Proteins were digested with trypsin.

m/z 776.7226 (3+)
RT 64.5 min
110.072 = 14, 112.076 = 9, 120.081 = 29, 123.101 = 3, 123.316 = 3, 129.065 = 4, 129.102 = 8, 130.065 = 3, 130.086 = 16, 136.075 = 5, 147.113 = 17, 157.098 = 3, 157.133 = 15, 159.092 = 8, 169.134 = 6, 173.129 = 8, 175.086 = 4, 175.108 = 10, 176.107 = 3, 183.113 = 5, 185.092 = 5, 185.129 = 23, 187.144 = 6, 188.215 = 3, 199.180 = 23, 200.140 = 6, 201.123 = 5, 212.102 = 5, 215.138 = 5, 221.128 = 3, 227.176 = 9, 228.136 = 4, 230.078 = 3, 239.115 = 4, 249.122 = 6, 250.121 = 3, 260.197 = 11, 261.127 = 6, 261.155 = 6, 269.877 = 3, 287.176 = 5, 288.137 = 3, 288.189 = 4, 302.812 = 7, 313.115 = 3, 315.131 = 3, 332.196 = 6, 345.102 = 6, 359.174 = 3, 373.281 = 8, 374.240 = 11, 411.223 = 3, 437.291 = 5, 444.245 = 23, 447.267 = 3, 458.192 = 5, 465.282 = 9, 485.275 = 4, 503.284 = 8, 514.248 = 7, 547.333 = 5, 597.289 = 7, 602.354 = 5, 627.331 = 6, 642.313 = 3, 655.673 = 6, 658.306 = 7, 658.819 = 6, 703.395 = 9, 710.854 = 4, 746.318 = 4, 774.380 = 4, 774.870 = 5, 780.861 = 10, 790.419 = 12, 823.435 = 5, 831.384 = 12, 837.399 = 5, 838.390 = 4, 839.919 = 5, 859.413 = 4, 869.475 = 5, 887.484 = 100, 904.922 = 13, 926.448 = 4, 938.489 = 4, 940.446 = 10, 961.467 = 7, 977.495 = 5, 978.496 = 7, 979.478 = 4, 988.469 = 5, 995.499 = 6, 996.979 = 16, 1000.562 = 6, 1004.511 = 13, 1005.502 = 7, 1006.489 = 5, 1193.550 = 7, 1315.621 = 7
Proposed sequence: GSHIM(ox)KC(cam)AAENIIPSTVELGGK 90%
Modifications: oxidation on M5 and carbamidomethylation on C7
Calculated mass: 2327.1614 Da
Error: -6.6 ppm
Intensity explained: 35%
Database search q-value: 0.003
Fragment assignments:
m/z 110.07: immonium H
m/z 129.10: y1-H2O
m/z 130.09: y1-NH3
m/z 147.11: y1
m/z 228.14: int(LGG)
m/z 261.16: y3
m/z 315.13: int(AEN)
m/z 374.24: y4
m/z 444.25: y9^2+
m/z 485.28: y5-H2O
m/z 503.28: y5
m/z 514.25: int(PSTVE)
m/z 602.35: y6
m/z 627.33: int(PSTVEL)
m/z 703.40: y7
m/z 790.42: y8
m/z 837.40: b8-CH4SO
m/z 869.48: y9-H2O
m/z 887.48: y9
m/z 904.92: b17-NH3^2+
m/z 1000.56: y10